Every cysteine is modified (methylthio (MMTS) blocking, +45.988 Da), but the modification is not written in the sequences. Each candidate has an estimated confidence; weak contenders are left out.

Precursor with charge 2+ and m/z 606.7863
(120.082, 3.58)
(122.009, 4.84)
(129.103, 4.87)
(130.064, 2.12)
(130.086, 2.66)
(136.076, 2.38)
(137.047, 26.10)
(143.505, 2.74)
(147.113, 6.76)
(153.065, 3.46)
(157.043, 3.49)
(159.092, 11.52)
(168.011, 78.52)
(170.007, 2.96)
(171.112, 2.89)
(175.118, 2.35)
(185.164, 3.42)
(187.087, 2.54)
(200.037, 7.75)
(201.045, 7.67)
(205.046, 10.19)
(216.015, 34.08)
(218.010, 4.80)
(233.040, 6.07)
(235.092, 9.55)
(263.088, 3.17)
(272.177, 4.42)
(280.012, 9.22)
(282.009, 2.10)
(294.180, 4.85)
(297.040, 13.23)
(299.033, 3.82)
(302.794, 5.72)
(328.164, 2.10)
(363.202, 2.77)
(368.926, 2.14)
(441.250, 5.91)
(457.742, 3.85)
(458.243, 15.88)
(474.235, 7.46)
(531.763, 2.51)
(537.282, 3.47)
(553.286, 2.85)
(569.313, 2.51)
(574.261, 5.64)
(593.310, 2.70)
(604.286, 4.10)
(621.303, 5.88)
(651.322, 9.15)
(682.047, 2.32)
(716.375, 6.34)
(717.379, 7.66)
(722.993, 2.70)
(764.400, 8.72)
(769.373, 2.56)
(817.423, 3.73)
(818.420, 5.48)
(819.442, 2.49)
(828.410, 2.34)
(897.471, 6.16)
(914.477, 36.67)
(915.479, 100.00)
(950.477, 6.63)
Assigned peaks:
m/z 175.118: y1
m/z 537.282: y4
m/z 651.322: y5
m/z 764.400: y6
m/z 950.477: y7
m/z 263.088: b2
m/z 122.009: a1
m/z 235.092: a2
m/z 120.082: immonium F
m/z 159.092: immonium W
Sequence: CIWLNSQFR (90%)
Elemental formula: C54H81N15O13S2
Monoisotopic mass: 1211.5580 Da
Precursor error: +0.1 ppm
Backbone bonds with an ion: 5 of 8
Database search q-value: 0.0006
Protein match: Ubiquitin carboxyl-terminal hydrolase 7 (USP7, Q93009)
Location: 896-904
Organism: Homo sapiens
Order not fixed by the main ion series: C1-I2, S6-F8

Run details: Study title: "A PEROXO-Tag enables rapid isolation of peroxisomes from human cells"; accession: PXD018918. Material from Homo sapiens was analysed. The study introduces a peroxisome-targeted 3XHA epitope tag (PEROXO-Tag) and an anti-HA immunoprecipitation workflow for rapid isolation of peroxisomes from HEK293T cells, characterised by proteomics. Experimental condition: strain: HEK293T; material: whole-cell lysate; extract: none (whole-cell digest); pool: Control-PEROXO and HA-PEROXO cells combined, high pH fractionated. The peptides come from proteins digested with trypsin. Instrument used: Q Exactive HF-X.